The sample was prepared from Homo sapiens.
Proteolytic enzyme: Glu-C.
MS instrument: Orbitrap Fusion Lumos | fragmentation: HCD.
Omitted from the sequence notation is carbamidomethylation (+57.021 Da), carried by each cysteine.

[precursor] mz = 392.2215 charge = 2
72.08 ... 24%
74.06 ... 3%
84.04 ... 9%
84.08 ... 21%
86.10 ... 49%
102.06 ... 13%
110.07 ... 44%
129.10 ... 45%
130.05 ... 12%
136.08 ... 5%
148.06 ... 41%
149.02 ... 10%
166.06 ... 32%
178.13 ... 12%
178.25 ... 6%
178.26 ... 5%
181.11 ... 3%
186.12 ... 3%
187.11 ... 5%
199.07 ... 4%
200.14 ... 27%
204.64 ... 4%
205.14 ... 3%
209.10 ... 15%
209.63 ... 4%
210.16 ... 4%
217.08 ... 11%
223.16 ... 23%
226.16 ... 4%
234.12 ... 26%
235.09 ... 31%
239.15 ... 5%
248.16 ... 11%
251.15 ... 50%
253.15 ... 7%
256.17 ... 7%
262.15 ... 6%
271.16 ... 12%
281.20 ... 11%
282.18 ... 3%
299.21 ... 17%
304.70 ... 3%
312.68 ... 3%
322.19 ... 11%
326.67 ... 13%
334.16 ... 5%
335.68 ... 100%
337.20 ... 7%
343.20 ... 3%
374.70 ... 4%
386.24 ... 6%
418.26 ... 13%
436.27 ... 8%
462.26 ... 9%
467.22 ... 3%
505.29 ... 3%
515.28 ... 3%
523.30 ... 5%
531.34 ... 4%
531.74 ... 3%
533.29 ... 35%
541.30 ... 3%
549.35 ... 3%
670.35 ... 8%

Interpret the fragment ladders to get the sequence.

The precursor appears at m/z 392.2215 with charge 2+; its neutral mass is 782.428 Da.

y series | from C-terminus | start H2O + H+ (19.018):
y1 148.06: +129.04 = E
y2 235.09: +87.03 = S
y3 334.16: +99.07 = V
y4 462.26: +128.10 = K
y5 533.29: +71.03 = A
y6 670.35: +137.06 = H
Between the last y ion and the whole peptide (MH+): 113.09 = L/I

b fragments, read from the N-terminus, starting with one proton (1.007):
b2 251.15: +250.14 = tentatively H + L/I, order unknown
b3 322.19: +71.04 = A
b5 549.35: +227.16 = tentatively K + V, order unknown
The last b ion falls 216.08 short of MH+ minus water, which corresponds to tentatively D + T, or E + S, order unknown

The spectrum is assigned to LHAKVSE, calculated mass 782.429 Da. The steps do not tell L from I, so the letters chosen there are not shown by the ladders.

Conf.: 0.99
Fragment assignments:
72.08: imm(V)
84.04: imm(E-H2O)
84.08: imm(K-NH3)
86.10: imm(L/I)
102.06: imm(E)
110.07: imm(H)
130.05: y1-H2O
148.06: y1
181.11: internal HA-CO
187.11: internal VS
200.14: internal AK
209.10: internal HA
217.08: y2-H2O
223.16: a2
235.09: y2
251.15: b2
299.21: internal AKV
322.19: b3
326.67: y6-H2O++
334.16: y3
335.68: y6++
337.20: internal HAK
386.24: internal AKVS
436.27: internal HAKV
462.26: y4
515.28: y5-H2O
531.34: b5-H2O
533.29: y5
549.35: b5
670.35: y6